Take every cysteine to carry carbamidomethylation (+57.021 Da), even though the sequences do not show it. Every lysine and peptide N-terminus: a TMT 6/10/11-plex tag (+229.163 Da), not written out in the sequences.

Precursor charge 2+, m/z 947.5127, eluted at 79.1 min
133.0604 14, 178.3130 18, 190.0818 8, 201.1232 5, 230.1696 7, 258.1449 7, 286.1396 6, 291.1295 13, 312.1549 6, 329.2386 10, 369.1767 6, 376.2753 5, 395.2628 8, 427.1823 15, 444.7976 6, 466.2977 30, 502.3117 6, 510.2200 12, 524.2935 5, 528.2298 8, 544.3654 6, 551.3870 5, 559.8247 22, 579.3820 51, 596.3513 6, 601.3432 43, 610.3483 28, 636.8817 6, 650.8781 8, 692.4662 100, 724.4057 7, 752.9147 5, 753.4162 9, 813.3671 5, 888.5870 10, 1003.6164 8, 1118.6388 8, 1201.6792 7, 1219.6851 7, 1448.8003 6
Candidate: VHILPVDDTVEGVTGN, probability 0.99
Formula: C80[13C]4H137N20[15N]O28
Precursor mass error: +3.3 ppm
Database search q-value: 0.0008
Observed mass: 1893.011 Da
Labelled peaks:
| m/z | ion |
|---|---|
| 133.0604 | y1 |
| 190.0818 | y2 |
| 291.1295 | y3 |
| 329.2386 | b1 |
| 466.2977 | b2 |
| 579.3820 | b3 |
| 692.4662 | b4 |
| 888.5870 | b6 |
| 1003.6164 | b7 |
| 1118.6388 | b8 |
| 559.8247 | b8 2+ |
| 1219.6851 | b9 |
| 610.3483 | b9 2+ |
| 724.4057 | b11 2+ |
| 752.9147 | b12 2+ |
| 1201.6792 | b9-H2O |
| 601.3432 | b9-H2O 2+ |
| 650.8781 | b10-H2O 2+ |
| 551.3870 | a3 |
| 201.1232 | internal TV |
| 258.1449 | internal GVT |
| 286.1396 | internal VEG |
| 312.1549 | internal PVD |
| 427.1823 | internal PVDD |
| 528.2298 | internal PVDDT |
| 230.1696 | tag ion |
| 753.4162 | b12 2+ isotope |

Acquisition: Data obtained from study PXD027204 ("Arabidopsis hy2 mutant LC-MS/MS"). Organism(s): Arabidopsis thaliana. The study asks how the phytochromobilin synthase gene HY2 takes part in the salt stress response of Arabidopsis. Seedlings of wild type (Col-4) and the hy2 mutant were treated with 200 mM NaCl or water (mock) for 5 h. Proteins were compared by TMT6-labelled quantitative proteomics with peptide pre-fractionation. The sample: strain: Col-4; material: seedlings; genotype: wild type; medium: half-strength Murashige and Skoog, 1% sucrose, agar; fraction: 5. Digest: trypsin. The peptide ions were fragmented by HCD; the mass spectrometer was Orbitrap Fusion Lumos.